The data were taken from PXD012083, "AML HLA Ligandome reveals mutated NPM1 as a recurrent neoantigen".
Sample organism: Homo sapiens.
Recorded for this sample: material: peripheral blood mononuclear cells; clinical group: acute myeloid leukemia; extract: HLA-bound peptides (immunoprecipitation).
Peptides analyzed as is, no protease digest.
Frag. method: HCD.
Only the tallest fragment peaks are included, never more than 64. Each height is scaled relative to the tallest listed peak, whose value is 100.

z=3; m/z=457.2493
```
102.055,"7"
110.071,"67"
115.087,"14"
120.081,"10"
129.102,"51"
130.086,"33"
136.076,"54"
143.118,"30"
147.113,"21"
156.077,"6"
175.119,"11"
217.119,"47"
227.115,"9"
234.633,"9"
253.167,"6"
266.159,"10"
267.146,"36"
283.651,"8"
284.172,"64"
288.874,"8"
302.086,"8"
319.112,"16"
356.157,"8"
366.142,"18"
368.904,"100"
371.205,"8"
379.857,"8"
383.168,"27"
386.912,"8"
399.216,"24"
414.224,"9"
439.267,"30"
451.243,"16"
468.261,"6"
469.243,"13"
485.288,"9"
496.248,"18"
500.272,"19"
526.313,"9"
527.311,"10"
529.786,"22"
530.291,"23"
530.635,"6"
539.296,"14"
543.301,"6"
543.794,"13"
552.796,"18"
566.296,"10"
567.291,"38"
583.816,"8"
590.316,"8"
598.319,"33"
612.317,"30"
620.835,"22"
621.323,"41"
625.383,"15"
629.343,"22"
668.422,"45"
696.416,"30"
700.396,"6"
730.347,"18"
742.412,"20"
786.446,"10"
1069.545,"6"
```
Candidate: [-17.0265]-QDRLAYLRSHK (99%)
Modifications: cyclisation to pyroglutamate on the N-terminus; Theoretical neutral mass: 1368.7262 Da; Error: -0.1 ppm; Explained intensity: 43%; Backbone bonds with an ion: 8 of 10; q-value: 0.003; Protein match: Ras GTPase-activating-like protein IQGAP1 (IQGAP1, P46940); Species: Homo sapiens
Annotated peaks:
110.071 → imm H
129.102 → y1-H2O
130.086 → y1-NH3
136.076 → imm Y
147.113 → y1
267.146 → y2-NH3
284.172 → y2
366.142 → b3-NH3
371.205 → y3
383.168 → b3
451.243 → precursor-H2O+++
468.261 → a4
485.288 → y8-H2O++
496.248 → b4
500.272 → b8++
527.311 → y4
539.296 → a5
543.794 → b9++
567.291 → b5
612.317 → b10++
730.347 → b6
1069.545 → b9-NH3